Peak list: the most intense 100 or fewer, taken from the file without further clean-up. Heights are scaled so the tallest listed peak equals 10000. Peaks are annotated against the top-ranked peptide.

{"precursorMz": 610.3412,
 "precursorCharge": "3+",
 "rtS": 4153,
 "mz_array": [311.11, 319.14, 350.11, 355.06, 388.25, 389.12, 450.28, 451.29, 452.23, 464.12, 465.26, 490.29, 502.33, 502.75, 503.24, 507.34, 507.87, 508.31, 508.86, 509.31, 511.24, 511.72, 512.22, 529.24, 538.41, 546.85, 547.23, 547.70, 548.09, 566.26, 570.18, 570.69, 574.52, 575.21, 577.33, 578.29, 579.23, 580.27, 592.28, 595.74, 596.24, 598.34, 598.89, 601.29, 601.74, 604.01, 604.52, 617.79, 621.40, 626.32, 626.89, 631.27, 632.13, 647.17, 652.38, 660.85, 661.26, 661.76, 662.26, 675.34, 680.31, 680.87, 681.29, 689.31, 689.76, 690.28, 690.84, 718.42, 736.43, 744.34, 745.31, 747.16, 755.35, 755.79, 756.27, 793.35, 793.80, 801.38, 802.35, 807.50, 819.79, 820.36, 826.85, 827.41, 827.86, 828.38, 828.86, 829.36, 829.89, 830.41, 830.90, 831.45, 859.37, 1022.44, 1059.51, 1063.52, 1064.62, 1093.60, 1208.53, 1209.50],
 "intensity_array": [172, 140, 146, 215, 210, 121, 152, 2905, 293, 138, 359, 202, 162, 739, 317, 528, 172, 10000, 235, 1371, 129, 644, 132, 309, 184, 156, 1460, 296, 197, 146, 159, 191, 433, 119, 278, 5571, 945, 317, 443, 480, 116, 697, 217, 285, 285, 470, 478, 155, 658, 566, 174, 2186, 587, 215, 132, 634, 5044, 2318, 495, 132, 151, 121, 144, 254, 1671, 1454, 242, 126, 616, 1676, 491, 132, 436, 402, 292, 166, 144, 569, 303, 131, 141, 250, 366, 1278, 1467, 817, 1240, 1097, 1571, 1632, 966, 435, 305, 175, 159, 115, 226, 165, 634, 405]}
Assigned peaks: 451.29 -> y_1; 508.31 -> y_2; 621.40 -> y_3; 736.43 -> y_4; 529.24 -> y_7++; 626.32 -> y_9++; 465.26 -> b_1; 859.37 -> b_5; 511.72 -> b_6++; 547.23 -> b_7++; 1208.53 -> b_8; 661.26 -> b_9++; 689.76 -> b_10++; 490.29 -> y_2-H2O; 744.34 -> a_4; 578.29 -> b_2 or y_8++; 452.23 -> y_1 isotope; 1209.50 -> b_8 isotope
ID: [TMTpro]-C[Carbamidomethyl]IPPSYADLGK[TMTpro]
Match probability: 99%
Next best: -
Formula: C70[13C]14H135N15[15N]4O23S
Explained intensity: 48%
Backbone bonds with an ion: 9 of 10
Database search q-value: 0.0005
Protein: Non-selective voltage-gated ion channel VDAC2 (VDAC2, P45880)
Taxon: Homo sapiens
Neutral mass: 1828.002 Da
Residues the ladder does not order: none

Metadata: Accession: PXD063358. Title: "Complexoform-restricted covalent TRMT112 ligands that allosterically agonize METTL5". The analysed material came from Homo sapiens. Ramos cells treated with competitors (50 µM, 3 h) then alkyne probes (10 µM, 1 h); lysate click-conjugated to biotin-azide, streptavidin-enriched, on-bead trypsin digest, TMT labelled, fractionated; C18 nanoLC, Orbitrap MS3-based TMT quantification. Recorded for this sample: strain: Ramos; material: cells; extract: streptavidin enrichment of probe-labelled proteins (protein-directed ABPP); method: TMT multiplex, MS3, Orbitrap; multiplexed conditions: DMSO or competitors FWG-1A, FWG-1B, FWG-2A, FWG-2B (50 µM, 3 h) followed by alkyne probes FWG-3A, FWG-3B, FWG-4A, FWG-4B (10 µM, 1 h); fraction: 08. The enzyme used for digestion was trypsin. Which fragmentation method? CID. Low-resolution MS/MS; allow 0.5 m/z on fragment masses.